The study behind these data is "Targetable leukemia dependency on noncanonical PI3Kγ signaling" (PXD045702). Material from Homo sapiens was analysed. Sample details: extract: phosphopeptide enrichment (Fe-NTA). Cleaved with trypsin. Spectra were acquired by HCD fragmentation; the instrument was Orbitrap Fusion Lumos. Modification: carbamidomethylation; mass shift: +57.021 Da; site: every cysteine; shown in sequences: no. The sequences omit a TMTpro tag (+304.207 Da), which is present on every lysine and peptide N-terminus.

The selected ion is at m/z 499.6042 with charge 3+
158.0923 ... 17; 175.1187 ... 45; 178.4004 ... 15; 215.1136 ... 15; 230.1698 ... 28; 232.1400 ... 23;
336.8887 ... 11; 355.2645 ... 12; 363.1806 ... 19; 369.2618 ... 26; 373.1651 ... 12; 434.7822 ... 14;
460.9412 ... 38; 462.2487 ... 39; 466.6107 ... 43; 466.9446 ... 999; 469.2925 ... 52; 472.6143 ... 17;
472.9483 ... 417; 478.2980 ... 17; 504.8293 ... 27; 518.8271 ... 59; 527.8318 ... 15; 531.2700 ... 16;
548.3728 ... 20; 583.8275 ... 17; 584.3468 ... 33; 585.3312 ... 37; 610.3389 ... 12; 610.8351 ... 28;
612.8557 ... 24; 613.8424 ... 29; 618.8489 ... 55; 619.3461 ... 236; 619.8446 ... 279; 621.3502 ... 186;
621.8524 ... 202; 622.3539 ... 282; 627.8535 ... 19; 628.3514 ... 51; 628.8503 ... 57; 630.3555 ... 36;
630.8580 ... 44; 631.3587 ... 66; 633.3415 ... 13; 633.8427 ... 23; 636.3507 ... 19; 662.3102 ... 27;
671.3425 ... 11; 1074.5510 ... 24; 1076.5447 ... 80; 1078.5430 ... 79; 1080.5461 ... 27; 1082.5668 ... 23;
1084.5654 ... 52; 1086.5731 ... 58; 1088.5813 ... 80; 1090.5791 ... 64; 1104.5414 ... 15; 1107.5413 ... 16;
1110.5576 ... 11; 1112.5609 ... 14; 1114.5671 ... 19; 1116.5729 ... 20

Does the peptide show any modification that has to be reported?
Yes, specifically phosphorylation on S3.

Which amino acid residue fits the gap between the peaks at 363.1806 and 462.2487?
Observed difference: 99.0681. Matching residue: valine (V). Residue mass: 99.0684.

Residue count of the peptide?
The peptide has 7 residues.

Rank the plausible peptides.
KMS[Phospho]VMGR [confident]

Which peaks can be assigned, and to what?
466.9446 precursor-H3PO4+++, 518.8271 b4-H3PO4++, 469.2925 b3-H3PO4++, 175.1187 y1, 462.2487 y4, 584.3468 b5-H3PO4++, 662.3102 y6-H3PO4, 369.2618 b1++, 612.8557 b6-H3PO4++, 232.1400 y2, 363.1806 y3, 158.0923 y1-NH3, 531.2700 y5-H3PO4, 215.1136 y2-NH3, 434.7822 b2++, 633.3415 b5++

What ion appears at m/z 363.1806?
mz=363.1806; ion=y3; description=the last 3 residues (MGR), charge 1+

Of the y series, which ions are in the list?
y1, y2, y3 and y4.

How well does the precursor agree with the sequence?
Using the theoretical m/z of 499.6040, one obtains an error of +0.4 ppm.